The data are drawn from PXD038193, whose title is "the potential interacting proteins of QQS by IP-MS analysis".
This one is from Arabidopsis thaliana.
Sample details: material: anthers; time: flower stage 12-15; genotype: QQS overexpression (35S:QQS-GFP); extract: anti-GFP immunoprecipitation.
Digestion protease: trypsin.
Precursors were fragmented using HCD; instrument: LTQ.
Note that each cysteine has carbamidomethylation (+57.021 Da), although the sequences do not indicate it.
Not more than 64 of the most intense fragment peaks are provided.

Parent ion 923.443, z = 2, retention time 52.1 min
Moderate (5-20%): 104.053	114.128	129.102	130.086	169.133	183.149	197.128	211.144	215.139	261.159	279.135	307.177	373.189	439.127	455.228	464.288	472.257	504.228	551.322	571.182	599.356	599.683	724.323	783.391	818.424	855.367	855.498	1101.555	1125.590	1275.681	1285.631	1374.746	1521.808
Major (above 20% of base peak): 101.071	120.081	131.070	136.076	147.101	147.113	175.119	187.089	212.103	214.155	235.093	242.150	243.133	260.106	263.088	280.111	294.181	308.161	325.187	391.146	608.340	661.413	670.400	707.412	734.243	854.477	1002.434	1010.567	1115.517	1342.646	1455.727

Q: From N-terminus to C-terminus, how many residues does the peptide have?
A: A total of 17 residues.

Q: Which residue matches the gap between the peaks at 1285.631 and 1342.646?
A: The two peaks differ by 57.015; this matches glycine (G), residue mass 57.021.

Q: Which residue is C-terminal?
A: Lysine, symbol K.

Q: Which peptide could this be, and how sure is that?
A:
1. MMQLGCDGVFVGSGIFK: 99%

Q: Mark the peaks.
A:
101.071	Q immonium
104.053	M immonium
120.081	F immonium
129.102	y1-18
130.086	y1-17
147.113	y1
235.093	a2
263.088	b2
294.181	y2
373.189	int. MQL
391.146	b3
464.288	y4
504.228	b4
551.322	y5
608.340	y6
707.412	y7
783.391	y15-18(2+)
854.477	y8
1010.567	y10
1125.590	y11
1285.631	y12
1342.646	y13
1455.727	y14

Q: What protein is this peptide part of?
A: Pyridoxal 5'-phosphate synthase subunit PDX1.3 (PDX13, Q8L940), residues 240 to 256; number of other genes with the same peptide: 1.

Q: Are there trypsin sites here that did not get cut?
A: No, none.

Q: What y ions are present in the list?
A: y1, y2, y4, y5, y6, y7, y8, y10, y11, y12, y13 and y14.

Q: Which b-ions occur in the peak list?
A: b2, b3 and b4.